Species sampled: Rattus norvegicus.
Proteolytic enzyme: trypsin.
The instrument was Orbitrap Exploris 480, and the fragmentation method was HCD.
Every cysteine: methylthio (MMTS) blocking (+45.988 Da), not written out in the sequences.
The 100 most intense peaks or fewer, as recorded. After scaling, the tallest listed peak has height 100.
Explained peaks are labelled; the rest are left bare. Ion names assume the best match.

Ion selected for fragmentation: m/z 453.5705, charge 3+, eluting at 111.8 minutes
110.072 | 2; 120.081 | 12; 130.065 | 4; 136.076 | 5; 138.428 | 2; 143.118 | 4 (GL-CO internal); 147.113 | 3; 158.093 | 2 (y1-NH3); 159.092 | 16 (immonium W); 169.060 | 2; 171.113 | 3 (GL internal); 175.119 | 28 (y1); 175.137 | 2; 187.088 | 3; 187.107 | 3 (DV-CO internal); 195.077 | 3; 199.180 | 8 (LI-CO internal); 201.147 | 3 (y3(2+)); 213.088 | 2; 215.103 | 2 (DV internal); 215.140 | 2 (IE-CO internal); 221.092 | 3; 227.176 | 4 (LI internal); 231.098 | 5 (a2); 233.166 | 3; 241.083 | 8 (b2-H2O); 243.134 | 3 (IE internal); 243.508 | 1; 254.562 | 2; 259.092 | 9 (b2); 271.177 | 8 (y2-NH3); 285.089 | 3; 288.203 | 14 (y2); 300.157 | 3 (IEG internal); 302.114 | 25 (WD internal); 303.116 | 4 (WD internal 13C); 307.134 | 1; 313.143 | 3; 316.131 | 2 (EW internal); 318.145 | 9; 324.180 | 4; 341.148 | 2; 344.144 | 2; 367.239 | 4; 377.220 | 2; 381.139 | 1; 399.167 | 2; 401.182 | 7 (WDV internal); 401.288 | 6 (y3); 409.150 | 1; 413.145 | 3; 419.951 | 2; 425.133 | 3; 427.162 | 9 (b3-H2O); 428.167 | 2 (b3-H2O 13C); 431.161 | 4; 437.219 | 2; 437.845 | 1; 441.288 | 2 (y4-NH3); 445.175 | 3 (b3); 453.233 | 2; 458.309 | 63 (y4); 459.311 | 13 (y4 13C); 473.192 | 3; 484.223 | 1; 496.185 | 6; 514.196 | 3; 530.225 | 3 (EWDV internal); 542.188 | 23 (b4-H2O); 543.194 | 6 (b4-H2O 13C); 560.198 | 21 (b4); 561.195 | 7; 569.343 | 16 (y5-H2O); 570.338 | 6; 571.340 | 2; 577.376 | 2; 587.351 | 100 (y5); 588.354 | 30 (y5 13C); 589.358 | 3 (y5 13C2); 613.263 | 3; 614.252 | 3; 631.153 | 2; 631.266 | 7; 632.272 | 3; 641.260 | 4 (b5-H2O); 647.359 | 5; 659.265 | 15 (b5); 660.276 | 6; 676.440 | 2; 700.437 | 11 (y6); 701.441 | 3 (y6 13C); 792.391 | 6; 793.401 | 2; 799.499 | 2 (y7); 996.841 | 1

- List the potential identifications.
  {"EEWDVIEGLIR": "confident"}

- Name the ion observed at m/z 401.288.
  m/z 401.288 corresponds to y3, i.e. the last 3 residues (LIR), charge 1+.

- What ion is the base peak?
  The peak at m/z 587.351 comes from y5, that is, the last 5 residues (EGLIR), charge 1+.

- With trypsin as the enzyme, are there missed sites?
  No missed cleavages.